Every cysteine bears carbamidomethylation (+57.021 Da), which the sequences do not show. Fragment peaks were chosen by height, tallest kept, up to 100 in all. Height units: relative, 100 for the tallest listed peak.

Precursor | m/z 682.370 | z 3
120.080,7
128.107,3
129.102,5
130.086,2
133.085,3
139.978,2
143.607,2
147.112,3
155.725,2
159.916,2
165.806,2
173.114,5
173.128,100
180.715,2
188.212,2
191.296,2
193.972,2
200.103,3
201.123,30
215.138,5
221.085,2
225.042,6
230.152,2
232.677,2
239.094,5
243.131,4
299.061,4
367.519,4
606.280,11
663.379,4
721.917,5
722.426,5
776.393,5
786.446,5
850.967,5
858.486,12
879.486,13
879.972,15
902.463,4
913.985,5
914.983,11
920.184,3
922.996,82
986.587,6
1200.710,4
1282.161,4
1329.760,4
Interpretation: SLSGEELETLKVELEQLK
Posterior probability: 99%
Calculated mass: 2044.0940 Da; Bonds covered: 10 of 17; From protein: Protein FAM114A2 (FAM114A2, Q9NRY5); Protein positions: 270-287; Species: Homo sapiens
Explained peaks: y1-H2O at 129.102, y1-NH3 at 130.086, y1 at 147.112, a2 at 173.128, b2 at 201.123, int. TL at 215.138, int. EL at 243.131, y12++ at 721.917, y13++ at 786.446, y14++ at 850.967, y7 at 858.486, y15++ at 879.486, y16-H2O++ at 913.985, y16++ at 922.996, y8 at 986.587, y10 at 1200.710, y11 at 1329.760

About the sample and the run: Source organism: Homo sapiens. Method used for fragmentation: HCD.